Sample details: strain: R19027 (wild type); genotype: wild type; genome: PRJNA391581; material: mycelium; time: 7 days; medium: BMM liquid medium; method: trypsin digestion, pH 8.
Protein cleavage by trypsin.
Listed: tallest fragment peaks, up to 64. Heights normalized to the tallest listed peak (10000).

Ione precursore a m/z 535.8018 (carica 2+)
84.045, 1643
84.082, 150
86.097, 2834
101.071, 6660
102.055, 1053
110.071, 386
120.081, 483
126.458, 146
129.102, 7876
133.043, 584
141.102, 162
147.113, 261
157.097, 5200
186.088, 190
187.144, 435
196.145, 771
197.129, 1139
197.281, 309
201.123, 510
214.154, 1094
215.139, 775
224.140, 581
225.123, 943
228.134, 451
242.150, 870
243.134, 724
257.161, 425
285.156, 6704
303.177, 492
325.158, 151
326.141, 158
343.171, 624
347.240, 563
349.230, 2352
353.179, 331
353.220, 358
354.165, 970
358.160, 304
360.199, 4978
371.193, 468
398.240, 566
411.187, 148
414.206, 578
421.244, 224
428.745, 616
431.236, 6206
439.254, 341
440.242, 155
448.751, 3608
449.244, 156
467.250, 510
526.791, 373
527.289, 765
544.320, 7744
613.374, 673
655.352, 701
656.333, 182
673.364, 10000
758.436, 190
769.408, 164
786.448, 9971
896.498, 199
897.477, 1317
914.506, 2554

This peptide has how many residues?
10 residues long.

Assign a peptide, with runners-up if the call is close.
GVQLELAGQR (prob. 0.99)

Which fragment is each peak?
303.177 y2, 360.199 y3, 431.236 y4, 544.320 y5, 673.364 y6, 786.448 y7, 914.506 y8, 157.097 b2, 285.156 b3, 398.240 b4, 343.171 y3-NH3, 414.206 y4-NH3, 655.352 y6-H2O, 656.333 y6-NH3, 897.477 y8-NH3, 448.751 y8-H2O++, 449.244 y8-NH3++, 129.102 a2, 257.161 a3, 526.791 parent-H2O++, 186.088 int GQ, 214.154 int QL-CO, 215.139 int LE-CO, 225.123 int LE-H2O, 228.134 int VQ, 242.150 int QL, 243.134 int LE, 353.179 int QLE-H2O, 371.193 int QLE, 84.045 imm E-H2O, 86.097 imm L/I, 101.071 imm Q, 102.055 imm E

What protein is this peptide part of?
Uncharacterized protein (SMACR_05922, A0A8S9A0C2), residues 1022 to 1031.